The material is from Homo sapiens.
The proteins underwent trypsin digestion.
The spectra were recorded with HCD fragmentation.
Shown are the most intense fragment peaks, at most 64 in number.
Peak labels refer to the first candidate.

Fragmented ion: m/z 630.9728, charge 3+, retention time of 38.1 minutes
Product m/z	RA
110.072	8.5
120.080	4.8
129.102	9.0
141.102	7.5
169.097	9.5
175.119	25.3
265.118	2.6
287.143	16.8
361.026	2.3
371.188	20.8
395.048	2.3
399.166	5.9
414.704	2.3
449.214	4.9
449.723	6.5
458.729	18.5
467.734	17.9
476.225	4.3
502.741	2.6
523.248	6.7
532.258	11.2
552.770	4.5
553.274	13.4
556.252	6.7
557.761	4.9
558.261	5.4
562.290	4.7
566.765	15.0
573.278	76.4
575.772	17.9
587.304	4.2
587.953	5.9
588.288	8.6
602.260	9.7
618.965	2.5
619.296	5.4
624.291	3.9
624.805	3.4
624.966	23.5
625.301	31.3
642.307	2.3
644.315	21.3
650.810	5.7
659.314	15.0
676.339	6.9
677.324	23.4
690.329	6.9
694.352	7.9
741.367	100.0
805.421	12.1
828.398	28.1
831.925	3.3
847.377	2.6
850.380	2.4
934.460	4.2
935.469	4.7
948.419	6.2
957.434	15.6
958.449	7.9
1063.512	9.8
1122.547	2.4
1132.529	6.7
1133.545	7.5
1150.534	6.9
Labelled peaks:
y1 +R 175.119
y3 +WD 476.225
y4 +P 573.278
y4²⁺ 287.143
y5 +A 644.315
y6 +P 741.367
y6²⁺ 371.188
y7 +S 828.398
y7²⁺ 414.704
y8 +E 957.434
y14³⁺ 587.953
b3 +EYR 449.214
b5 +LD 677.324
b6 +K 805.421
b7 +E 934.460
b7²⁺ 467.734
b8 +E 1063.512
b8²⁺ 532.258
b9 +S 1150.534
b9²⁺ 575.772
b10²⁺ +P 624.291
y4-NH3 556.252
b5-H2O 659.314
b7-H2O²⁺ 458.729
b8-H2O²⁺ 523.248
b9-H2O 1132.529
b9-H2O²⁺ 566.765
b11-H2O²⁺ 650.810
b14-NH3²⁺ 850.380
a2 265.118
a9 1122.547
parent-H2O³⁺ 624.966
parent-NH3³⁺ 625.301
int(PA-CO) 141.102
int(PA) 169.097
int(PWD) 399.166
y14³⁺ M+1 588.288
b7 M+1 935.469
Suggested sequence: EYRLDKEESPAPWDR - 99%
Theoretical neutral mass: 1889.8908 Da
From protein: Leukocyte immunoglobulin-like receptor subfamily B member 4 (LILRB4, Q8NHJ6)
Location: 57-71
Order not fixed by the main ion series: Y2-R3, L4-D5, W13-D14